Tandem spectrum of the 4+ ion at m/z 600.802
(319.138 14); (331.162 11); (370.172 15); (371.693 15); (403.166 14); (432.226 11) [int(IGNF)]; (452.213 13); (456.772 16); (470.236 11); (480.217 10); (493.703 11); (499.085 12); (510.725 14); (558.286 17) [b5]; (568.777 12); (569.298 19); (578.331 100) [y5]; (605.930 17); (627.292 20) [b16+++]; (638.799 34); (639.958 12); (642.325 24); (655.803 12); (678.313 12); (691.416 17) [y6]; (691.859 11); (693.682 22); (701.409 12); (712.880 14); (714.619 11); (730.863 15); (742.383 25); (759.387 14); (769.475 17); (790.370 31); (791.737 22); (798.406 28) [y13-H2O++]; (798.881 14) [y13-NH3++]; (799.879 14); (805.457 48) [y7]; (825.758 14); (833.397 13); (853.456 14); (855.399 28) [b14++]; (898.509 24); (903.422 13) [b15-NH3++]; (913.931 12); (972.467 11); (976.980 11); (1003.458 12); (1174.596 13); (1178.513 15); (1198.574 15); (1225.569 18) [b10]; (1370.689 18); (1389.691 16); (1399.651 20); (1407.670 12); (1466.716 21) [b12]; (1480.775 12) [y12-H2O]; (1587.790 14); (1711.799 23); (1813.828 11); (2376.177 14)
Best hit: KVNESTQN[+0.9840]WHQLENIGNFIK, probability 55%; else KVNESTQ[+0.9840]NWHQLENIGNFIK, probability 10%; else KVNESTQNWHQ[+0.9840]LENIGNFIK, probability 10%; else KVN[+0.9840]ESTQNWHQLENIGNFIK, probability 10%
Positional isomers that this scan does not fully resolve.
Species: Mus musculus; Measured neutral mass: 2399.179 Da

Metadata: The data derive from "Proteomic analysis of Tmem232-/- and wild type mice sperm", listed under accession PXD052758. The sample derives from Mus musculus. Sample details: material: sperm from caudal epididymis; time: 8 weeks old; multiplexed genotypes: Tmem232 knockout and wild type. The proteins underwent trypsin digestion. The instrument used was timsTOF Pro. These are deconvoluted peaks, so an ion of higher charge, the precursor included, can appear at its 1+ m/z.